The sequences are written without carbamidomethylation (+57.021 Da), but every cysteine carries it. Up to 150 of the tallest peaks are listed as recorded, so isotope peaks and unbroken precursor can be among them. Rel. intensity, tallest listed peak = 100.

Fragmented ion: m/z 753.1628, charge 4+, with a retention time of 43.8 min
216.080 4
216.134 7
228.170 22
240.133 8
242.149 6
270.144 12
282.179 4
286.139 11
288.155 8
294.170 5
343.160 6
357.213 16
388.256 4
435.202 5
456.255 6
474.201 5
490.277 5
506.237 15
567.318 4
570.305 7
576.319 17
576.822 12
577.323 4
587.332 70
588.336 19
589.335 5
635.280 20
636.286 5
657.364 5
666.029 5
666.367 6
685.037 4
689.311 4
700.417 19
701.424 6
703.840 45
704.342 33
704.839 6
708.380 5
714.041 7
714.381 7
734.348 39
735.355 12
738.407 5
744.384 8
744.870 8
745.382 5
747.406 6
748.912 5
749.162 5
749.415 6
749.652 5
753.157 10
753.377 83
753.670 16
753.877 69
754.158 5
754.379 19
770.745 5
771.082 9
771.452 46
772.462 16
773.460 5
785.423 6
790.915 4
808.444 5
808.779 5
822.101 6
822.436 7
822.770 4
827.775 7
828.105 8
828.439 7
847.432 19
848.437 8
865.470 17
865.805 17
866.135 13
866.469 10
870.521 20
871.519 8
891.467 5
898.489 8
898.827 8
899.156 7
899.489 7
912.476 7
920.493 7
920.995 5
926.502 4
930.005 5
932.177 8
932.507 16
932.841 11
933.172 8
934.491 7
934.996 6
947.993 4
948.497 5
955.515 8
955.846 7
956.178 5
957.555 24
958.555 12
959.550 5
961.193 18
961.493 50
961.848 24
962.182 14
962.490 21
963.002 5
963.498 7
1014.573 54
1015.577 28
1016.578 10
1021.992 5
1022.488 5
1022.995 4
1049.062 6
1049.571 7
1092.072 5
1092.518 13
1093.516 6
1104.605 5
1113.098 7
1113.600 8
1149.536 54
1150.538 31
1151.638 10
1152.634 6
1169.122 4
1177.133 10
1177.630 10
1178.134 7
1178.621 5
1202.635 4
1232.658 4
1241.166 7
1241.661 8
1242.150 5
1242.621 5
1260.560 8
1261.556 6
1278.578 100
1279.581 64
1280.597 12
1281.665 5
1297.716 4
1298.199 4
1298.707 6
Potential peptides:
1) KSTVLQQQYNRVGKVEHGSVALPAIMR, probability 99%
Elemental formula: C131H221N41O38S | Calculated mass: 3008.6342 Da | Mass error: -4.0 ppm | Share of listed intensity explained: 42% | Species: Homo sapiens | Observed mass: 3008.622 Da | Order taken from the database: Y9-E16, A24-R27
Peak identities:
- 216.134: b2
- 270.144: STV-H2O internal
- 282.179: ALP internal
- 288.155: STV internal
- 294.170: y5²⁺
- 357.213: KVE internal
- 490.277: y4
- 567.318: y11-H2O²⁺
- 570.305: y5-NH3
- 576.319: y11²⁺
- 576.822: y11²⁺ iso1
- 577.323: y11²⁺ iso2
- 587.332: y5
- 588.336: y5 iso1
- 589.335: y5 iso2
- 666.029: b17³⁺
- 666.367: b17³⁺ iso1
- 685.037: b18³⁺
- 700.417: y6
- 701.424: y6 iso1
- 714.041: b19³⁺
- 714.381: b19³⁺ iso1
- 748.912: p-NH3⁴⁺
- 749.162: p-NH3⁴⁺ iso1
- 749.415: p-NH3⁴⁺ iso2
- 770.745: b21³⁺
- 771.082: b21³⁺ iso1
- 771.452: y7
- 772.462: y7 iso1
- 773.460: y7 iso2
- 808.444: b22³⁺
- 808.779: b22³⁺ iso1
- 827.775: y22³⁺
- 828.105: y22³⁺ iso1
- 828.439: y22³⁺ iso2
- 865.470: y23³⁺
- 865.805: y23³⁺ iso1
- 866.135: y23³⁺ iso2
- 866.469: y23³⁺ iso3
- 870.521: y8
- 871.519: y8 iso1
- 898.489: y24³⁺
- 898.827: y24³⁺ iso1
- 899.156: y24³⁺ iso2
- 899.489: y24³⁺ iso3
- 930.005: b16²⁺
- 932.177: y25³⁺
- 932.507: y25³⁺ iso1
- 932.841: y25³⁺ iso2
- 933.172: y25³⁺ iso3
- 957.555: y9
- 958.555: y9 iso1
- 959.550: y9 iso2
- 961.193: y26³⁺
- 1014.573: y10
- 1015.577: y10 iso1
- 1016.578: y10 iso2
- 1049.062: y19²⁺
- 1049.571: y19²⁺ iso1
- 1104.605: y20-NH3²⁺
- 1113.098: y20²⁺
- 1113.600: y20²⁺ iso1
- 1151.638: y11
- 1152.634: y11 iso1
- 1177.133: y21²⁺
- 1177.630: y21²⁺ iso1
- 1178.134: y21²⁺ iso2
- 1232.658: y22-NH3²⁺
- 1241.166: y22²⁺
- 1241.661: y22²⁺ iso1
- 1297.716: y23²⁺

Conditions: Material from Homo sapiens was analysed. Experimental condition: clinical group: rheumatoid arthritis; material: CD14+ monocytes; method: LC-MS/MS Q Exactive. Proteolysis: trypsin. The method of fragmentation was HCD.